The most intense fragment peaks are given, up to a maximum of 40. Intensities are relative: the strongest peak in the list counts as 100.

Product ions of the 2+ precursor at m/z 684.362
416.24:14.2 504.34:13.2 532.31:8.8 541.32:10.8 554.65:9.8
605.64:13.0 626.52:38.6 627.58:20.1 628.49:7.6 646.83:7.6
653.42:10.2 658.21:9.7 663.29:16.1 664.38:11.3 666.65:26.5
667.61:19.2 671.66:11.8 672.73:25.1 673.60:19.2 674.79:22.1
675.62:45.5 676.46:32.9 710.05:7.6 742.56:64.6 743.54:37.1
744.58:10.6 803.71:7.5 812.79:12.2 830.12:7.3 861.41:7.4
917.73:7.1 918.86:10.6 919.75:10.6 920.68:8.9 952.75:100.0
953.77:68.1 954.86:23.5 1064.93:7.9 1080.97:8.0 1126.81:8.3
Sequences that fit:
  ASEQPIPELEVR - 0.90
Mods: none; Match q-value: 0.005; Residues whose order the peaks leave open: A1-S2, P5-I6, P7-R12
Peak labels:
b_4	416.24
y_10++	605.64
b_6	626.52
b_6 isotope	627.58
prec-H2O++	675.62
y_6	742.56
y_6 isotope	743.54
y_8	952.75
y_8 isotope	953.77
y_9	1080.97

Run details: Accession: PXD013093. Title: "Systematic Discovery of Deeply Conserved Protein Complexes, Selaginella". Taxon: Selaginella moellendorffii. The sample: run type: fraction series; material: green tissue; extract: native protein extract, size exclusion chromatography; fraction: SEC fraction 12. Digestion protease: trypsin. Spectrometer: Orbitrap Fusion Lumos. The fragment scans are low resolution (about ±0.5 m/z).